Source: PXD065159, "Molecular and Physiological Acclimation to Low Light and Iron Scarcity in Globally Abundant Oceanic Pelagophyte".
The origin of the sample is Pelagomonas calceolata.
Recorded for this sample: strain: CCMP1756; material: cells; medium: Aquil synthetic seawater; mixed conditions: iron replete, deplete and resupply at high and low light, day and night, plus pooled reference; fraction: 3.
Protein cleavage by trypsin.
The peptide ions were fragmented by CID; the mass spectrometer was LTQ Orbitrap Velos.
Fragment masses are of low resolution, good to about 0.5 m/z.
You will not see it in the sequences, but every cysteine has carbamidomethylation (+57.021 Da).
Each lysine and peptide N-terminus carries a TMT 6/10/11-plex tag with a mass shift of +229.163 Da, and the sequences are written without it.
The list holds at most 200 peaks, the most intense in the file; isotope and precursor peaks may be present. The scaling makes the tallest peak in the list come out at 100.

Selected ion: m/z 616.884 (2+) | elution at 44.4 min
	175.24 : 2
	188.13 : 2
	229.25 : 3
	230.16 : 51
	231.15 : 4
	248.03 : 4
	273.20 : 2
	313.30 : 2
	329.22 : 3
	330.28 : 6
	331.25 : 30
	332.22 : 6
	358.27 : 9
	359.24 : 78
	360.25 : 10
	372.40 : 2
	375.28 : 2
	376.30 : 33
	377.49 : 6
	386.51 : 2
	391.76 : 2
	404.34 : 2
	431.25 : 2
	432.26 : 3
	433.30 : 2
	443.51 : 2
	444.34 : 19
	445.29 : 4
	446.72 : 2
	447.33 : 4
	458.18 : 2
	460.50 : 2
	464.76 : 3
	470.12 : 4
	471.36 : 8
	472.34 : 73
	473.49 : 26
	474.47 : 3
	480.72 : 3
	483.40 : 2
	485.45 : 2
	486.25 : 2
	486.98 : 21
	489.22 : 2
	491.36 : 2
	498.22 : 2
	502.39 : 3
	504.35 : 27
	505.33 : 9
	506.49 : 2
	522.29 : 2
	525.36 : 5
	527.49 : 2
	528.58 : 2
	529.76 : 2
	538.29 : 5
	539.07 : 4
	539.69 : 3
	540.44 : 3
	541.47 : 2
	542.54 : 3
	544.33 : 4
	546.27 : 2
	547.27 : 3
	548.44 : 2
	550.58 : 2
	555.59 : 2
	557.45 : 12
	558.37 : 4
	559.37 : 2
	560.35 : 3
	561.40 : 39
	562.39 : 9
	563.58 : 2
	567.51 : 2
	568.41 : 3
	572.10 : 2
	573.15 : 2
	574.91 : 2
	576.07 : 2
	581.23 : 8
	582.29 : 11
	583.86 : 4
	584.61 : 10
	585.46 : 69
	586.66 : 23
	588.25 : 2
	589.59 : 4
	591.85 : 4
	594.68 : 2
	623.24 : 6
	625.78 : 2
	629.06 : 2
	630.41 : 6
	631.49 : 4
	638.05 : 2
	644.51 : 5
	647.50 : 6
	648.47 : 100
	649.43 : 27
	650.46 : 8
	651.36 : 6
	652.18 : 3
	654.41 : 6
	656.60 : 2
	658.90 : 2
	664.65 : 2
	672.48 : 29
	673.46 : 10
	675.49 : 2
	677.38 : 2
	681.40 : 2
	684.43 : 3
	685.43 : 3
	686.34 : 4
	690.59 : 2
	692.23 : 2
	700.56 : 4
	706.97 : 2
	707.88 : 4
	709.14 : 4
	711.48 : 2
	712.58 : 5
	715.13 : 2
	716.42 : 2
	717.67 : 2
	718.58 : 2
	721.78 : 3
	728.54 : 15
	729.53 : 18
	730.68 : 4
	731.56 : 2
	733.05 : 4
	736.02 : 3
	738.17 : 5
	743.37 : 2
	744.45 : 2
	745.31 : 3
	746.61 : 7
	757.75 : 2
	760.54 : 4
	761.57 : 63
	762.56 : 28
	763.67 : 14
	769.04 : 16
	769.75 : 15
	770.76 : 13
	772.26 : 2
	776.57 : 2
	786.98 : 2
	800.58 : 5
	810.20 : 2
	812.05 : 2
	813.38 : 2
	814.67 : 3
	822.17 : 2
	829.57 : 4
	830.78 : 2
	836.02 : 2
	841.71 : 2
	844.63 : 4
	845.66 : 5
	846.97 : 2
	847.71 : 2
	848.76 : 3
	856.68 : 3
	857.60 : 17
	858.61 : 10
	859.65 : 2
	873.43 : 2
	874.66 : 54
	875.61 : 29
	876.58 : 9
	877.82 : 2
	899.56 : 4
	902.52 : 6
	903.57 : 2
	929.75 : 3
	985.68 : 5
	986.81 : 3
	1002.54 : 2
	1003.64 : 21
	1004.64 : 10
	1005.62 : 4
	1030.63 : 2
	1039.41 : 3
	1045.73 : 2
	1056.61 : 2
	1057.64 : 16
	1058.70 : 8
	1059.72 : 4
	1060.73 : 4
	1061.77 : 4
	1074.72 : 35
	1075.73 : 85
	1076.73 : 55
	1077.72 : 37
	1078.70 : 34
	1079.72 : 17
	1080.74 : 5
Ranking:
  ELLSGQK (prob. 99%)
Modifications: only the fixed ones
Chemical formula: C49[13C]8H99N11[15N]2O16
Calculated monoisotopic mass: 1231.7542 Da
Explained intensity: 48%
Bonds covered: 6 of 6
From protein: 60S ribosomal protein L13a (PCAL00307_LOCUS20753, A0A7S4A6M8)
Protein positions: 26-32
Species: Pelagomonas calceolata
Measured neutral mass: 1231.753 Da
Annotation: y1 (376.30) | y2 (504.35) | y3 (561.40) | y4 (648.47) | y5 (761.57) | y6 (874.66) | b1 (359.24) | b2 (472.34) | b3 (585.46) | b4 (672.48) | b5 (729.53) | y1-H2O (358.27) | y3-NH3 (544.33) | y4-H2O (630.41) | b4-H2O (654.41) | b5-H2O (711.48) | a1 (331.25) | a2 (444.34) | a3 (557.45) | b6 or y6-NH3 (857.60) | b1 iso1 (360.25) | y1 iso1 (377.49) | b2 iso1 (473.49) | y2 iso1 (505.33) | y3 iso1 (562.39) | b3 iso1 (586.66) | y4 iso1 (649.43) | b4 iso1 (673.46) | b5 iso1 (730.68) | y5 iso1 (762.56) | y6 iso1 (875.61)